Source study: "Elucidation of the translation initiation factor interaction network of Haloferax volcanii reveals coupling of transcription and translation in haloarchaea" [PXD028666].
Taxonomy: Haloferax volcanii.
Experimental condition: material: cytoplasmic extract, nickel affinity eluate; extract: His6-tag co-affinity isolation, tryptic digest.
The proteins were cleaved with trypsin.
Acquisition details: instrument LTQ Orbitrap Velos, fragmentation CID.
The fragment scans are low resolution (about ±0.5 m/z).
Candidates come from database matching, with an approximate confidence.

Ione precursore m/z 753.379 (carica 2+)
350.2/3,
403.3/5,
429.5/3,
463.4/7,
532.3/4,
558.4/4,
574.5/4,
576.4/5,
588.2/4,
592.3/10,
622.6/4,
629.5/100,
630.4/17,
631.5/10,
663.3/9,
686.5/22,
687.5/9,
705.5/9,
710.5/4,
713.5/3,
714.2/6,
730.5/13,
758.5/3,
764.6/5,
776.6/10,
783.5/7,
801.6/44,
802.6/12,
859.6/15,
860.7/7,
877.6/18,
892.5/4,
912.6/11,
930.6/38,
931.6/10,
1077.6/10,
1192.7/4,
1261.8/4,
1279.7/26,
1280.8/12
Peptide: LISDFEATPEVER - 99%
Modifications: none
Explained intensity: 80%
Cleavages seen: 9 of 12
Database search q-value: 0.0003
Source protein: Lrp/AsnC family transcriptional regulator (FQA18_02725, A0A558GEG8)
Protein positions: 117-129
Fragment assignments: 403.3 y3 | 532.3 y4 | 629.5 y5 | 730.5 y6 | 801.6 y7 | 930.6 y8 | 1077.6 y9 | 1192.7 y10 | 1279.7 y11 | 429.5 b4 | 576.4 b5 | 705.5 b6 | 776.6 b7 | 877.6 b8 | 713.5 y6-NH3 | 783.5 y7-H2O | 912.6 y8-H2O | 1261.8 y11-H2O | 558.4 b5-H2O | 758.5 b7-H2O | 859.6 b8-H2O | 630.4 y5 isotope | 802.6 y7 isotope | 860.7 b8-H2O isotope | 931.6 y8 isotope | 1280.8 y11 isotope